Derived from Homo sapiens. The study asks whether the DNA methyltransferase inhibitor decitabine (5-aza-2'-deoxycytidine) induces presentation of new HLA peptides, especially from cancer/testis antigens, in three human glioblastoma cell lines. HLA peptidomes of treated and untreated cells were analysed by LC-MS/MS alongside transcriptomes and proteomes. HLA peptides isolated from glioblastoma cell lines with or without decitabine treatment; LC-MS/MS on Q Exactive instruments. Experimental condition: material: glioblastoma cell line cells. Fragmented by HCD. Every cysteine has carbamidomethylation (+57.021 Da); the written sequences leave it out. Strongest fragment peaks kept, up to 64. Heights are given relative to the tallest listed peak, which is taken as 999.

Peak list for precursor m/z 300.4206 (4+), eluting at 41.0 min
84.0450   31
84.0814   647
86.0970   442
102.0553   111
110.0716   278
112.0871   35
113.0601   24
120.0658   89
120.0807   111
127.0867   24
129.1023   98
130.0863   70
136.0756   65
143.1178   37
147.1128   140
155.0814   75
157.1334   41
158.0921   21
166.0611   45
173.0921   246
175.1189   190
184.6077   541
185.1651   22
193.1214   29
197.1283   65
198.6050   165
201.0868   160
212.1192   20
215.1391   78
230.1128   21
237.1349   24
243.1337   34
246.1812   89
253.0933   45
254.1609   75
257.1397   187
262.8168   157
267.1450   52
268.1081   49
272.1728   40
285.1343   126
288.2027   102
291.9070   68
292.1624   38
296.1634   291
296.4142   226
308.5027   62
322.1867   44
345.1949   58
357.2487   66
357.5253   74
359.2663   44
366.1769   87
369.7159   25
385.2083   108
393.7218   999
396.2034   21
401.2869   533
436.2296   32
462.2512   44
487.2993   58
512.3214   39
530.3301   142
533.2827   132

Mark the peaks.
{"84.0814": "imm. K-NH3", "110.0716": "imm. H", "112.0871": "imm. R-NH3", "120.0807": "imm. F", "158.0921": "y1-NH3", "175.1189": "y1", "198.6050": "b3-NH3 2+", "262.8168": "y6 3+", "267.1450": "y4 2+", "296.1634": "p-NH3 4+", "296.4142": "p-NH3 4+ M+1", "308.5027": "y7 3+", "322.1867": "y2", "345.1949": "y5 2+", "357.5253": "y8 3+", "385.2083": "y6-NH3 2+", "393.7218": "y6 2+", "396.2034": "b3-NH3", "436.2296": "y3", "462.2512": "y7 2+", "533.2827": "y4"}

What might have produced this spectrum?
KFHPRPNFR
Confidence: firm, 99%
Lower-ranked matches: nothing close

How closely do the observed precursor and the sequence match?
Computed m/z 300.4203, giving +1.1 ppm error.

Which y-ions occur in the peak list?
y1, y2, y3, y4, y5, y6, y7 and y8.

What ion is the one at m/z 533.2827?
The peak at m/z 533.2827 comes from y4, that is, the last 4 residues (PNFR), charge 1+.

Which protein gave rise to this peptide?
Filamin-C (FLNC, Q14315), residues 85 to 93.